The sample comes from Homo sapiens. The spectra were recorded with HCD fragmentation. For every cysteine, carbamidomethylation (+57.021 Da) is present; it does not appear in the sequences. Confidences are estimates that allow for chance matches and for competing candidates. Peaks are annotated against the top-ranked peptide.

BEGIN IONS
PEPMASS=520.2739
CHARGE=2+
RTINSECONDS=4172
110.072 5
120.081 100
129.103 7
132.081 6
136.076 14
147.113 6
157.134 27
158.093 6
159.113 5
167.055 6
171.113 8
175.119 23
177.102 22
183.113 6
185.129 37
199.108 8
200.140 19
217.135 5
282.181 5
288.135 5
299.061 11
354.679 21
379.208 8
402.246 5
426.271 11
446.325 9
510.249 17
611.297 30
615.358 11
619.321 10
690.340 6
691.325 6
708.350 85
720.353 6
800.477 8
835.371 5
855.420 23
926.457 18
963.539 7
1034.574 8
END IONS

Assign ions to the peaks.
175.119: y1; 379.208: y3; 510.249: y4; 611.297: y5; 708.350: y6; 354.679: y6^2; 855.420: y7; 926.457: y8; 185.129: b2; 158.093: y1-17; 690.340: y6-18; 691.325: y6-17; 157.134: a2; 171.113: int. PT-28; 199.108: int. PT; 120.081: F immonium

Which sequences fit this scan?
- IAFPTMGFR: 99%

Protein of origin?
Sulfotransferase 2A1 (SULT2A1, Q06520), residues 11 to 19.

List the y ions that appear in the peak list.
y1, y3, y4, y5, y6, y7 and y8.

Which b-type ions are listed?
b2.

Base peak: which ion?
The m/z 120.081 peak is F immonium, meaning the immonium ion of phenylalanine.